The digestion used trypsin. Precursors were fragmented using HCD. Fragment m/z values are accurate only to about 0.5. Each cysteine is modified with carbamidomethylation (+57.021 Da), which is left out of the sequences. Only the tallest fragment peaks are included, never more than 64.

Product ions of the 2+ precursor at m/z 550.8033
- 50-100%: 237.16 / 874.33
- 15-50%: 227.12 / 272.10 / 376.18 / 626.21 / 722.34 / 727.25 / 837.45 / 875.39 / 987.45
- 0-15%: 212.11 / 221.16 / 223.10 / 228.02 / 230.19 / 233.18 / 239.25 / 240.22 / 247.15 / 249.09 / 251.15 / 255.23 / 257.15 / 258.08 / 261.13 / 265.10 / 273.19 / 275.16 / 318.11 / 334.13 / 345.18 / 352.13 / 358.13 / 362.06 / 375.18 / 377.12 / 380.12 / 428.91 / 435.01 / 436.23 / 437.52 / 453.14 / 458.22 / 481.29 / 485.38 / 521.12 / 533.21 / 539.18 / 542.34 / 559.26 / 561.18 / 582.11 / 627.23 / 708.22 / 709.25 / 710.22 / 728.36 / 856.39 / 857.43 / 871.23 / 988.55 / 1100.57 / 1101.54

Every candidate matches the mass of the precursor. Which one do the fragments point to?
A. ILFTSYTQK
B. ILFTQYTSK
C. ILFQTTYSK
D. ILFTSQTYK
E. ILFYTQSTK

The answer is ILFTSYTQK, option A. Matched b and y ions by option: 9 for A, 6 for B, 5 for C, 7 for D and 5 for E.

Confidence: 0.99
Peak identities: {"227.12": "b2", "257.15": "y2-H2O", "258.08": "y2-NH3", "275.16": "y2", "358.13": "y3-H2O", "376.18": "y3", "377.12": "y3 isotope", "521.12": "y4-H2O", "539.18": "y4", "626.21": "y5", "627.23": "y5 isotope", "727.25": "y6", "728.36": "y6 isotope", "856.39": "y7-H2O", "874.33": "y7", "875.39": "y7 isotope", "987.45": "y8", "988.55": "y8 isotope"}